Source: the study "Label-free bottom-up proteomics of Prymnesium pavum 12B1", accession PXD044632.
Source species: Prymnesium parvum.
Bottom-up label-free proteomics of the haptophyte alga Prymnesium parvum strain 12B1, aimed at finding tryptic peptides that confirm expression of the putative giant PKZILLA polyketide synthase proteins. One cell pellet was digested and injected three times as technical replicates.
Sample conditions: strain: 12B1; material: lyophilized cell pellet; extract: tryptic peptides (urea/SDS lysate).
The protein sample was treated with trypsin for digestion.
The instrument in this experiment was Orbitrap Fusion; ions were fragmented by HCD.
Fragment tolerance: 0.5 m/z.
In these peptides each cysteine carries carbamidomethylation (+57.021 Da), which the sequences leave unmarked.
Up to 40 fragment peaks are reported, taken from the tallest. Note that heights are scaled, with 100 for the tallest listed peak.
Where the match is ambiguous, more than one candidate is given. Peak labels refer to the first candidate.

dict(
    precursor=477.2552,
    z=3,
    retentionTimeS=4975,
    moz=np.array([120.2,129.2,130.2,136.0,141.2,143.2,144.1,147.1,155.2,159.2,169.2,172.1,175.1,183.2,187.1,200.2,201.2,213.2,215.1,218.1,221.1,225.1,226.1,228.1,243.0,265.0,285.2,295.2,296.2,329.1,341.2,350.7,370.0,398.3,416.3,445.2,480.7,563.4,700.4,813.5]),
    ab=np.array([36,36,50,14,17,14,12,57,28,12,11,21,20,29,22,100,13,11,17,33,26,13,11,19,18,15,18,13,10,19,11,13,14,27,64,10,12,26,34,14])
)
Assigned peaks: immonium F (120.2) | y1-18 (129.2) | y1 (147.1) | a2 or y2-18 (200.2) | y2 (218.1) | b2 (228.1) | y6^2 (350.7) | y4-18 or y7-18^2 (398.3) | y4 (416.3) | y8^2 (480.7) | y5 (563.4) | y6 (700.4) | y7 (813.5)
Matches:
1. NLNGAFLHFPTAK (99%)
Molecular formula: C67H100N18O17; Calculated monoisotopic mass: 1428.7514 Da; Cleavages seen: 8 of 12; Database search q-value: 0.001; Protein's organism: Prymnesium parvum; Neutral mass: 1428.744 Da; Order taken from the database: N1-L2, N3-A5, P10-T11